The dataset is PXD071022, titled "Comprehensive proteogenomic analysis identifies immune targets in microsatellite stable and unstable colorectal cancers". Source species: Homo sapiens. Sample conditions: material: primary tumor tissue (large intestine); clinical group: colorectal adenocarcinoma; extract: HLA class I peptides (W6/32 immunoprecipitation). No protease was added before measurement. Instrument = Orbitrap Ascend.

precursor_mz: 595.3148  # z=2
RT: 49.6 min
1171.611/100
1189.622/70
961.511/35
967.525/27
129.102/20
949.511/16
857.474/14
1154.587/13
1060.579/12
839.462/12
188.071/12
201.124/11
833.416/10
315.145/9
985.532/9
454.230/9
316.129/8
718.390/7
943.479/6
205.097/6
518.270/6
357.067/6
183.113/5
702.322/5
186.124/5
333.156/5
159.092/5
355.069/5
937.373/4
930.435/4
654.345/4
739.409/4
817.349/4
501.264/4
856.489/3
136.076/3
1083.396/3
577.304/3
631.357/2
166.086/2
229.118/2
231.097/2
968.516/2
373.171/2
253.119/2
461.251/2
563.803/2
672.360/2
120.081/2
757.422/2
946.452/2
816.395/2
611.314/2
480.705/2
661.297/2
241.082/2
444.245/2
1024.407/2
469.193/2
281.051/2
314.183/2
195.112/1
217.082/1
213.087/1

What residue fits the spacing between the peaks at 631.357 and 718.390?
Difference 87.033, in line with serine (S) (residue mass 87.032).

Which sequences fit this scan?
EVKDSLGKQW (very strong, 99%)

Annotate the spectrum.
205.097: y1, 333.156: y2, 461.251: y3, 518.270: y4, 631.357: y5, 718.390: y6, 833.416: y7, 961.511: y8, 1060.579: y9, 229.118: b2, 672.360: b6, 857.474: b8, 985.532: b9, 315.145: y2-H2O, 316.129: y2-NH3, 816.395: y7-NH3, 454.230: b4-H2O, 654.345: b6-H2O, 839.462: b8-H2O, 967.525: b9-H2O, 201.124: a2, 1189.622: precursor, 314.183: int(GKQ), 373.171: int(DSLG), 444.245: int(KDSL), 159.092: W immonium

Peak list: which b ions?
b2, b6, b8 and b9.